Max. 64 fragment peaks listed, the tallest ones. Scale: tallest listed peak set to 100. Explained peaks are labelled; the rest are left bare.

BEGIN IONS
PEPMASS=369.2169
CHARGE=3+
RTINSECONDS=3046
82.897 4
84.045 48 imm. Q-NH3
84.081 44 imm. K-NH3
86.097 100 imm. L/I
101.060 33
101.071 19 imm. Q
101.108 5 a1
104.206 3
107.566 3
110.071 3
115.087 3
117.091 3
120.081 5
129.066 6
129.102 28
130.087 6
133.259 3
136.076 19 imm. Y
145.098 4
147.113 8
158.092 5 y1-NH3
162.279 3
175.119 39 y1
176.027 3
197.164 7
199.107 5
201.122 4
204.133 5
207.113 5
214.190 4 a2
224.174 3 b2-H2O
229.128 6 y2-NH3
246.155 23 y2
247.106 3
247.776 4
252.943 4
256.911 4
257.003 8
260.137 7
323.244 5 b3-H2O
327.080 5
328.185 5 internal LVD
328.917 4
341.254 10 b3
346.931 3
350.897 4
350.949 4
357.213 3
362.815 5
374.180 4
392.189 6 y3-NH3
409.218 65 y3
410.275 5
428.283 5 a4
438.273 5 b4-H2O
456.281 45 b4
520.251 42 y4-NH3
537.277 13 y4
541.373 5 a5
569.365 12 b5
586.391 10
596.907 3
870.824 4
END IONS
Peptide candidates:
1. KLVDIQYAR, probability 99%
Molecular formula: C50H84N14O14
Calculated monoisotopic mass: 1104.6291 Da
Mass error: -0.2 ppm
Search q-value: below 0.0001
Source protein: UvrABC system protein B (uvrB, A0ABM5M1J6)
Species: Bacillus atrophaeus
Measured neutral mass: 1104.629 Da

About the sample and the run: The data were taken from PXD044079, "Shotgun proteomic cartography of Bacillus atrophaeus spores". Organism: Bacillus atrophaeus ATCC 9372. The peptides come from proteins digested with trypsin. Run on Q Exactive HF.